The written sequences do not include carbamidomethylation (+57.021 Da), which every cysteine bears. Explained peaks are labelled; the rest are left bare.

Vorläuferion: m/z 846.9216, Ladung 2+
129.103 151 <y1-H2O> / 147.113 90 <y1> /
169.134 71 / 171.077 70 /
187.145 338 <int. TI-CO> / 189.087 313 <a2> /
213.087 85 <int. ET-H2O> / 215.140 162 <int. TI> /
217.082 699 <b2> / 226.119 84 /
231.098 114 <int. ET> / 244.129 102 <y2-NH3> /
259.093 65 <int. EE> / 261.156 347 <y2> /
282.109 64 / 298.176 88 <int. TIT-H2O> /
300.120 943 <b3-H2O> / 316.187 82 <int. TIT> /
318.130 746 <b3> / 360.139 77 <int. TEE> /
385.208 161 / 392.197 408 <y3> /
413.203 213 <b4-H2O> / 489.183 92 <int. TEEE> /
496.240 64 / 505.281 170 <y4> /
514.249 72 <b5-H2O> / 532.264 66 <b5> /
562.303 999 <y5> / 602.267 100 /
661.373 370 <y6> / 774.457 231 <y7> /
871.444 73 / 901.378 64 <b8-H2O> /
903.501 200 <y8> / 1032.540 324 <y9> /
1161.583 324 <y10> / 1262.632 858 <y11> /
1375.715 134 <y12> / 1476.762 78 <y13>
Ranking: {"SETITEEELVGLMNK": "99%"}
Modifications: none | Mass error: -0.1 ppm | Intensity explained: 93% | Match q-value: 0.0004 | Source protein: Carbonyl reductase [NADPH] 1 (CBR1, P16152) | Species: Homo sapiens

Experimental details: The specimen is from Homo sapiens. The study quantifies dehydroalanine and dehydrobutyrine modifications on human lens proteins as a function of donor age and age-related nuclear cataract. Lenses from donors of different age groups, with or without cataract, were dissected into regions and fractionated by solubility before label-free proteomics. Conditions of this sample: material: lens fiber cells; extract: urea-insoluble fraction. The protease here was trypsin. The fragmentation method was HCD, and the measurements were made on Q Exactive.